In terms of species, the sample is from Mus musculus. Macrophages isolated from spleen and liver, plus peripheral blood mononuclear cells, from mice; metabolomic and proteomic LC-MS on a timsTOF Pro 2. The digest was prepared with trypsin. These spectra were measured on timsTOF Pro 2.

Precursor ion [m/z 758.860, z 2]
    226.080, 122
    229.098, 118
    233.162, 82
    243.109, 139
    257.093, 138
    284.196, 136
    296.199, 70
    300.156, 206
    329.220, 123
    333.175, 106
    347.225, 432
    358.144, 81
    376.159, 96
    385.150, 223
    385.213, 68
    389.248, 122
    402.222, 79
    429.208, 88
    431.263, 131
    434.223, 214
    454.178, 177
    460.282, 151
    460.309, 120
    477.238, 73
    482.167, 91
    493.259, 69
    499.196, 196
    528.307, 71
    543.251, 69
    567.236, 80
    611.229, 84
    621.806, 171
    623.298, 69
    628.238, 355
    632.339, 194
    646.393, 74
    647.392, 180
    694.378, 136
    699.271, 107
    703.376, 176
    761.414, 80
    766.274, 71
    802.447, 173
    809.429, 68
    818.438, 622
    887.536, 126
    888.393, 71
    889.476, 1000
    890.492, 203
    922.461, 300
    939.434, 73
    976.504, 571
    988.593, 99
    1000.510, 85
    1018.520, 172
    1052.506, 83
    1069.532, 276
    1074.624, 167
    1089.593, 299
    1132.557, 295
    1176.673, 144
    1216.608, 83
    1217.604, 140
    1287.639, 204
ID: C[Pyro-carbamidomethyl]IQNEAGDWLTVK (moderate, 75%)
Neutral mass: 1515.705 Da
Peak labels: 889.476 = y8; 818.438 = y7; 347.225 = y3; 628.238 = b5; 1132.557 = y10; 385.150 = b3; 499.196 = b4; 1018.520 = y9; 621.806 = y11-H2O++; 243.109 = internal QN; 257.093 = b2; 329.220 = y3-H2O; 460.309 = y4; 229.098 = a2; 699.271 = b6; 482.167 = b4-NH3; 1000.510 = y9-H2O; 761.414 = y6; 646.393 = y5